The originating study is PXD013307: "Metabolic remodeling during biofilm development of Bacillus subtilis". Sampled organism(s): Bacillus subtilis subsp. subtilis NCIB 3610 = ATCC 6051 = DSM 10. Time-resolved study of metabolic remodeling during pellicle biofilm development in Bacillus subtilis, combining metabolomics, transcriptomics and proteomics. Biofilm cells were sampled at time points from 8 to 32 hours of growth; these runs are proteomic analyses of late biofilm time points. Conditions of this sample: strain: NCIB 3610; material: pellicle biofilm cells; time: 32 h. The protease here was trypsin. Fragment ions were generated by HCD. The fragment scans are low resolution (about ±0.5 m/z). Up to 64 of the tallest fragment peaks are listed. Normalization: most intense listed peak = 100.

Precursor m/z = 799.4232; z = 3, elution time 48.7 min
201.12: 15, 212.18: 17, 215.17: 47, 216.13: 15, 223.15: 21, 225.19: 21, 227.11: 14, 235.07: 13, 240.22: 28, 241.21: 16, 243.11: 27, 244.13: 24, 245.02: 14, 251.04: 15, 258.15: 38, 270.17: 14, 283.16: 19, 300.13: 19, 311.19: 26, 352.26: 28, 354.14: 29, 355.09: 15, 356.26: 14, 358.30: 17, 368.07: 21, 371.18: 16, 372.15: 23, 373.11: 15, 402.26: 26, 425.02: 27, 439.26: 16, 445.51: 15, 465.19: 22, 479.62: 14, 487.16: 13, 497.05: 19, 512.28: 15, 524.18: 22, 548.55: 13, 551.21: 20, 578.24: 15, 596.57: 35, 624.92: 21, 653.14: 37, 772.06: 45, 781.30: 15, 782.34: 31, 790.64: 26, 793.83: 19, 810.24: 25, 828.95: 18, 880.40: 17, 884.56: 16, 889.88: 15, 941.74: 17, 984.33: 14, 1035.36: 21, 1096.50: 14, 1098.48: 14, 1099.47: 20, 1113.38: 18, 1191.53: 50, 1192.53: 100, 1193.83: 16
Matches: {"EAGAGELLLTHLPHFGVHDNLR": "90%"}
Elemental formula: C107H166N32O31
Theoretical neutral mass: 2395.2397 Da
Error: +3.4 ppm
Share of listed intensity explained: 26%
Cleavages seen: 8 of 21
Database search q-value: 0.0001
Protein: Probable metallo-hydrolase YhfI (yhfI, O07607)
Protein positions: 201-222
Precursor neutral mass: 2395.248 Da
Order not fixed by the main ion series: E1-A2, A4-E6, T10-H11, P13-F15, G16-D19, N20-R22
Assignments: y10 = 1191.53, y13²⁺ = 772.06, b3 = 258.15, y11²⁺ = 653.14, y10²⁺ = 596.57, y3 = 402.26, b4-H2O = 311.19, y7 = 810.24, b5-H2O = 368.07, y16²⁺ = 941.74, b2 = 201.12, y20²⁺ = 1098.48, y2-H2O = 270.17